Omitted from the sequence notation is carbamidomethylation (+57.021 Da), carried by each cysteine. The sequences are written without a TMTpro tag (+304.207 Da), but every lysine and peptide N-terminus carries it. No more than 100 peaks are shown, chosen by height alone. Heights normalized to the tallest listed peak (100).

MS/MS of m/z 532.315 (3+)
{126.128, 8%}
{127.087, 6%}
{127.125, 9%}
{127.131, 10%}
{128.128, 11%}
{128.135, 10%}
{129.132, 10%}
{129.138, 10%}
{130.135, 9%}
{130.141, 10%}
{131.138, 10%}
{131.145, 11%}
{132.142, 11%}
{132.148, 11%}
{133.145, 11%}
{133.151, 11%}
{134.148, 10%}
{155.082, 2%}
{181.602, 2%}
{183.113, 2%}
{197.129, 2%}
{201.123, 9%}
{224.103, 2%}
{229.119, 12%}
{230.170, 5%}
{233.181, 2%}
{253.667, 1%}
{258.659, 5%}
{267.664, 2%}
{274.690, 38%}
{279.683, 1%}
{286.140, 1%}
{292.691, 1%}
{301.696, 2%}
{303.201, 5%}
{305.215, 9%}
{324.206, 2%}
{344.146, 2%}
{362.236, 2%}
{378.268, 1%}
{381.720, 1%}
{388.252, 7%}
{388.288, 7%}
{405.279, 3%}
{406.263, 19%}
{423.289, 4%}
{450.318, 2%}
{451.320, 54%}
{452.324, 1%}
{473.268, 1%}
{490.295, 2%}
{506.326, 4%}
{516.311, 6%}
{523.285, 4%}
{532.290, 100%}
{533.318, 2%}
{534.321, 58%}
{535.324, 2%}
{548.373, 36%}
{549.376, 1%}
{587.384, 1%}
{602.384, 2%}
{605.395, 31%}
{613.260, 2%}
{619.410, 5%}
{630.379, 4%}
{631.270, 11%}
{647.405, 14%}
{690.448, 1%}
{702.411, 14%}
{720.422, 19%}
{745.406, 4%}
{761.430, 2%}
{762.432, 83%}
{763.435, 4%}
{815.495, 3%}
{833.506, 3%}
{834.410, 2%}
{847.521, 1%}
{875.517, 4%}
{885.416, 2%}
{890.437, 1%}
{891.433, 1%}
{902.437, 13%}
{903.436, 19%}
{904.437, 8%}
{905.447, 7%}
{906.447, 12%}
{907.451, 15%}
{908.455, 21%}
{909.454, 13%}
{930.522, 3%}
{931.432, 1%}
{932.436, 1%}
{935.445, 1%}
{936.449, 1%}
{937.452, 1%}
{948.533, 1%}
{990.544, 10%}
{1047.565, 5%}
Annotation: reporter = 126.128, internal GP-CO = 127.087, reporter = 127.125, reporter = 127.131, reporter = 128.128, reporter = 128.135, reporter = 129.132, reporter = 129.138, reporter = 130.135, reporter = 130.141, reporter = 131.138, reporter = 131.145, reporter = 132.142, reporter = 132.148, reporter = 133.145, reporter = 133.151, reporter = 134.148, internal GP = 155.082, internal LD-CO = 201.123, internal LD = 229.119, y2 2+ = 274.690, internal LDG = 286.140, y3 2+ = 303.201, cleaved tag = 305.215, internal DLD = 344.146, a1 = 378.268, b1 = 406.263, y1 = 451.320, y1 iso1 = 452.324, a2 = 506.326, b2-H2O = 516.311, b2 = 534.321, b2 iso1 = 535.324, y2 = 548.373, y2 iso1 = 549.376, y3-H2O = 587.384, y3 = 605.395, a3 = 619.410, b3-NH3 = 630.379, b3 = 647.405, y4-H2O = 702.411, y4 = 720.422, b4-NH3 = 745.406, b4 = 762.432, b4 iso1 = 763.435, y5-H2O = 815.495, y5 = 833.506, a5 = 847.521, b5 = 875.517, y6-H2O = 930.522, y6 = 948.533, b6 = 990.544, b7 = 1047.565
Call: TQLDLDGPK (confidence 0.99)
Molecular formula: C58[13C]14H121N13[15N]4O22 | Theoretical neutral mass: 1593.9223 Da | Share of listed intensity explained: 68% | Cleavages seen: 8 of 8 | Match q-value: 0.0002 | Specificity: one end was not made by the enzyme | Stretches of unproven order: none

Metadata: The material is from Mus musculus. Recorded for this sample: multiplex: pooled TMTpro-16plex channels of mixed experimental conditions. Digestion of the proteins employed trypsin. Fragmentation was carried out by HCD, with Orbitrap Eclipse as the instrument.